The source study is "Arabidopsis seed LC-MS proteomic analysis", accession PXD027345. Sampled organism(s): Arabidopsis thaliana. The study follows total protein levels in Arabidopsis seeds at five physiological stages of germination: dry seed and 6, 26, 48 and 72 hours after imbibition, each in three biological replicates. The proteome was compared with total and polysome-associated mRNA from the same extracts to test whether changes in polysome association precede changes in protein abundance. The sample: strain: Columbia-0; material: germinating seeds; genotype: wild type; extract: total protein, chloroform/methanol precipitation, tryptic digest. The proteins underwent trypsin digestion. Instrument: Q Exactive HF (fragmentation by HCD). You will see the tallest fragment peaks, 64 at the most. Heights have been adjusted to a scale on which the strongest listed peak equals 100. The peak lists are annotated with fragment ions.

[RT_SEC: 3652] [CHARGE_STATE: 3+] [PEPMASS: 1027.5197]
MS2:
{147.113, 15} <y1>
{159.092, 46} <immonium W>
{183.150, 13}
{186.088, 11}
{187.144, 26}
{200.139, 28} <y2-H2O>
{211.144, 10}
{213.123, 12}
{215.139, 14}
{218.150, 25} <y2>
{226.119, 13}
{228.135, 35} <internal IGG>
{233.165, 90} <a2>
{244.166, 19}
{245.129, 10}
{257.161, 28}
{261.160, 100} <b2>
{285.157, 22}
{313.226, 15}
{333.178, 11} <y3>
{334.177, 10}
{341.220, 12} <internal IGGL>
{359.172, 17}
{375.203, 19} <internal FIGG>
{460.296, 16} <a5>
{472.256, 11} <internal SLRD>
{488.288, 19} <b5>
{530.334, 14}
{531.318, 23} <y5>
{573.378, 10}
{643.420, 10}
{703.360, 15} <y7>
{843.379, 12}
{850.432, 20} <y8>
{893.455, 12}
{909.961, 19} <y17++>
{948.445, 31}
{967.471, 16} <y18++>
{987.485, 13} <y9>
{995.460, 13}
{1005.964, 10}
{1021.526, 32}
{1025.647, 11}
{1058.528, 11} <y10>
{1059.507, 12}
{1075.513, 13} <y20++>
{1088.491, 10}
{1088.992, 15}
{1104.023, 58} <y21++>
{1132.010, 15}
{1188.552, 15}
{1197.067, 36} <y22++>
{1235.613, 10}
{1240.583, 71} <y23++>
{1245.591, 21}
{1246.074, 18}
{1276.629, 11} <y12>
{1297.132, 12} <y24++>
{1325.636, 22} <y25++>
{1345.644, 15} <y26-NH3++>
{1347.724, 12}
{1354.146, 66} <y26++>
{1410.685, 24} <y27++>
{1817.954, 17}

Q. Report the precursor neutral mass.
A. Applying (m/z − 1.00728) × 3 yields 3079.537 Da.

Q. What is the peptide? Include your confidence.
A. LFIGGLSWGTDDASLRDAFAHFGDVVDAK, probability 0.90

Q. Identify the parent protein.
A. Glycine-rich RNA-binding protein 2, mitochondrial (RBG2, Q9SVM8), residues 37 to 65 (shared; other genes: 2).

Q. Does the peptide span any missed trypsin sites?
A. No cut occurred after R16, so the count is 1.

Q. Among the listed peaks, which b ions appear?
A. b2 and b5.